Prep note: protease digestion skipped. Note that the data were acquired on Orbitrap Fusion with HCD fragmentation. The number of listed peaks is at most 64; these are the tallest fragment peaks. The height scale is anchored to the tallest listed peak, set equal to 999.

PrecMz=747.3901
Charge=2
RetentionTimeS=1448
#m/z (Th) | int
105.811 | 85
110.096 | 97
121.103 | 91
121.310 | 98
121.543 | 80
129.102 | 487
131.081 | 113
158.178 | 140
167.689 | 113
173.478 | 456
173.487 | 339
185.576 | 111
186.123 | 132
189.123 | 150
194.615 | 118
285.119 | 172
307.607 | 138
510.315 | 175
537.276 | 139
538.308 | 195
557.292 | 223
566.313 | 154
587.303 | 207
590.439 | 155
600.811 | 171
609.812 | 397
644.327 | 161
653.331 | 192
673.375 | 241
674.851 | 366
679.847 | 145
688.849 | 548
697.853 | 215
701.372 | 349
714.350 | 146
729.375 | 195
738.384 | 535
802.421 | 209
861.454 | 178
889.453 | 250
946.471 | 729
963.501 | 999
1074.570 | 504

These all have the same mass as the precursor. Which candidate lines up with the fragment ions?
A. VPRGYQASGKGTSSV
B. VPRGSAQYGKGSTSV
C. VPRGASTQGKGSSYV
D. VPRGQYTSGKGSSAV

Result: D, VPRGQYTSGKGSSAV.

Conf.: 99%
Matched peaks: b9 at 946.471; b14^2+ at 688.849; parent-H2O^2+ at 738.384; b10 at 1074.570; b12^2+ at 609.812; b6 at 701.372; b8 at 889.453; a6 at 673.375; b11-H2O^2+ at 557.292; y14^2+ at 697.853; b7 at 802.421; b5 at 538.308; b13^2+ at 653.331; a8 at 861.454; a5 at 510.315; b12-H2O^2+ at 600.811; b13-H2O^2+ at 644.327; y2 at 189.123; b14-H2O^2+ at 679.847; internal GK at 186.123